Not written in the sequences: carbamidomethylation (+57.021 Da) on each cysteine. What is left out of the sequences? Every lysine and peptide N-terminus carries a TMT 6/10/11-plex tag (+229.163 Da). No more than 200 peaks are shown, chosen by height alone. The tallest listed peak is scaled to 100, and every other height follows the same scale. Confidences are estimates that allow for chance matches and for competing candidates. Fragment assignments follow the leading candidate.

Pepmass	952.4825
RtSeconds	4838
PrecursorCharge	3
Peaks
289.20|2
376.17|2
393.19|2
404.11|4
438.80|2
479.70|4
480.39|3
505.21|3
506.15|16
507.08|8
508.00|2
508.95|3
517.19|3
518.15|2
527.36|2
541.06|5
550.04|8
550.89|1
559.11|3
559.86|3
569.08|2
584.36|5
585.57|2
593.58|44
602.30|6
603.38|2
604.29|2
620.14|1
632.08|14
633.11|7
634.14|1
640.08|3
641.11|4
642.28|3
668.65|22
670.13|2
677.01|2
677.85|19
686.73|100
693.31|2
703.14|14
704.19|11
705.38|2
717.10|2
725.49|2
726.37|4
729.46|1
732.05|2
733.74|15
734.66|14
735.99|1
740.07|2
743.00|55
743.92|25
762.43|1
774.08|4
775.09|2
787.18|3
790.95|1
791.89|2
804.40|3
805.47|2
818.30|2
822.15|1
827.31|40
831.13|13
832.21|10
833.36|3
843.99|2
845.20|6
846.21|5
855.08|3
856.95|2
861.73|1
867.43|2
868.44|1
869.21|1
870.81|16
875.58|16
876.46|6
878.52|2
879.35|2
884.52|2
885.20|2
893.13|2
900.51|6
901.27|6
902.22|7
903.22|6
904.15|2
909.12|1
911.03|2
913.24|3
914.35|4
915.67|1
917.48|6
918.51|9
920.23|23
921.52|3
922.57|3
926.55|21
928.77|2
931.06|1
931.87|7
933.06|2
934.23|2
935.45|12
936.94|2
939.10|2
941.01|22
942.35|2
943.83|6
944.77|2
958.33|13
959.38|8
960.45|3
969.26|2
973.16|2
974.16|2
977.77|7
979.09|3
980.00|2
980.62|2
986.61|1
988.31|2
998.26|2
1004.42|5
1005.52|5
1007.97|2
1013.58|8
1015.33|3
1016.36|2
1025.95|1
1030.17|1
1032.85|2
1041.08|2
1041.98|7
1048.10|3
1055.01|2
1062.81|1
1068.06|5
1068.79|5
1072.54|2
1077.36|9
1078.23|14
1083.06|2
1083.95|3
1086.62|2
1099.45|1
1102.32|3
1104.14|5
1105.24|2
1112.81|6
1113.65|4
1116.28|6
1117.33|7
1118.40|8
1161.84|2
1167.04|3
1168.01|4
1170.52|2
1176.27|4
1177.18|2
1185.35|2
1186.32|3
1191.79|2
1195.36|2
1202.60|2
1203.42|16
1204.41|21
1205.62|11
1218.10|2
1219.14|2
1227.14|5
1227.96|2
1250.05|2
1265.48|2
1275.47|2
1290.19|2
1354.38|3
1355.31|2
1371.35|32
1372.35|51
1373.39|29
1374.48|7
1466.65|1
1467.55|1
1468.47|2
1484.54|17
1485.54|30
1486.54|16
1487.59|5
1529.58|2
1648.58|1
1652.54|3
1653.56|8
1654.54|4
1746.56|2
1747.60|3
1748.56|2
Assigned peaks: 686.73 (y14^2); 743.00 (b13^2 or y15^2); 827.31 (y17^2 or b6-H2O); 1371.35 (y14); 1484.54 (y15); 870.81 (y18^2); 1203.42 (b10); 506.15 (b2); 733.74 (b13-H2O^2 or y15-H2O^2); 703.14 (y6); 632.08 (y5); 831.13 (y8); 958.33 (b7); 1077.36 (b21^2); 959.38 (b7 iso1); 902.22 (y9); 633.11 (y5 iso1); 845.20 (b6); 774.08 (y7); 404.11 (y3); 517.19 (y4); 1015.33 (b8); 1652.54 (y17); 1102.32 (y11); 775.09 (y7 iso1); 1016.36 (b8 iso1)
What it could be:
1. YIPGANLGTSPALPGDEAAGAADLDNR (confidence 99%)
Chemical formula: C120[13C]4H196N33[15N]O43 | Share of listed intensity explained: 33% | Bond coverage: 16 of 26 | Protein match: Insulin receptor substrate 1 (Irs1, P35569) | Residues: 489-515 | Neutral mass: 2854.426 Da | Residues the ladder does not order: Y1-I2, P3-N6, P11-A12, P14-D16, E17-A18, D25-R27

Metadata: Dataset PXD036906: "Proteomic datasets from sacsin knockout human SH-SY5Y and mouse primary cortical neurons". The sample comes from Mus musculus. The enzyme used for digestion was trypsin. Fragmentation mode: CID. Fragment m/z values are accurate only to about 0.5.